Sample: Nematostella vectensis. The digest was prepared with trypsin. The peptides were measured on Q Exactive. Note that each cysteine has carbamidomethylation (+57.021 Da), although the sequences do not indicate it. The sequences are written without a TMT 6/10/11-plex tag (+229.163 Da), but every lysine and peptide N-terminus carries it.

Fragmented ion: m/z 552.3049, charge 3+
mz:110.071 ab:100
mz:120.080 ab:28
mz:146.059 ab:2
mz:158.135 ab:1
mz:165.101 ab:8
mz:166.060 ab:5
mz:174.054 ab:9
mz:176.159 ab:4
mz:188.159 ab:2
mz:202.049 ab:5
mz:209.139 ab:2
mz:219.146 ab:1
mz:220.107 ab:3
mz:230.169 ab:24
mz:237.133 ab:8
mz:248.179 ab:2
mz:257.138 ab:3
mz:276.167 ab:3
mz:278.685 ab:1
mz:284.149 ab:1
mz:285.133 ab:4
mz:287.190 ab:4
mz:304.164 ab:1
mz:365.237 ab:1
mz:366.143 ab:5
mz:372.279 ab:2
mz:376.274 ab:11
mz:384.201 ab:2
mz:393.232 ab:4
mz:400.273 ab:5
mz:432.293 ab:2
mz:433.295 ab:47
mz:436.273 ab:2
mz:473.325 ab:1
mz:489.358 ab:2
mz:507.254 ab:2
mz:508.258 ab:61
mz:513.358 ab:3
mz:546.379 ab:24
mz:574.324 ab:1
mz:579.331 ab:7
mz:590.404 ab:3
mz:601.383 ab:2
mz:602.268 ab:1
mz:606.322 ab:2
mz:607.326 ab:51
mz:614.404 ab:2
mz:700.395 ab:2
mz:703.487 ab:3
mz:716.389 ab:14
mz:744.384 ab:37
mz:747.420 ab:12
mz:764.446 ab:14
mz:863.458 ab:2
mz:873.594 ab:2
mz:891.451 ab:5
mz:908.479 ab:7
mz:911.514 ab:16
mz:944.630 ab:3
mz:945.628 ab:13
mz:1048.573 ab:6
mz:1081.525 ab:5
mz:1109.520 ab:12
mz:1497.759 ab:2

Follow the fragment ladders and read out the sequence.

Given a precursor m/z of 552.3049 and a charge of 3+, the neutral mass equals 1653.893 Da.

y ions: C-terminus first, starting mass water plus a proton (19.018):
y1 376.274: +357.256 = K(+229.16)
y2 433.295: +57.021 = G
y3 546.379: +113.084 = L/I
y? 764.446: +218.067 = perhaps A + M(+15.99), or M + S (order unknown)
y? 911.514: +147.068 = F
y? 1048.573: +137.059 = H
Last y -> MH+ (whole peptide): 606.33 = unidentified residues

The b-ion series, read from the N-terminus, with a start of 1.007 (one proton):
b1 393.232: +392.225 = Y with the terminal +229.16
b2 508.258: +115.026 = D
b3 607.326: +99.068 = V
b4 744.384: +137.058 = H
b5 891.451: +147.067 = F
b? 1109.520: +218.069 = perhaps A + M(+15.99), or M + S (order unknown)
Remainder from the last b ion to MH+ minus water: 527.37 = unidentified residues

Putting the steps together: YDVHF[218.069]LGK. This is not a full sequence. Each L may be isoleucine.

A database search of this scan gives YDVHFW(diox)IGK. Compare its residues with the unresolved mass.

218.069 = W(diox) (calculated 218.069)
Calculated mass 1653.892 Da; observed 1653.893 Da.

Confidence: high, 90%
Peak identities: 110.071 (immonium H) | 120.080 (immonium F) | 209.139 (internal VH-CO) | 230.169 (tag ion) | 237.133 (internal VH) | 257.138 (internal HF-CO) | 285.133 (internal HF) | 365.237 (a1) | 366.143 (internal FW(diox)) | 376.274 (y1) | 384.201 (internal VHF) | 393.232 (b1) | 433.295 (y2) | 508.258 (b2) | 546.379 (y3) | 574.324 (y7++) | 579.331 (a3) | 602.268 (internal VHFW(diox)) | 607.326 (b3) | 716.389 (a4) | 744.384 (b4) | 747.420 (y4-NH3) | 764.446 (y4) | 863.458 (a5) | 891.451 (b5) | 911.514 (y5) | 1048.573 (y6) | 1081.525 (a6) | 1109.520 (b6)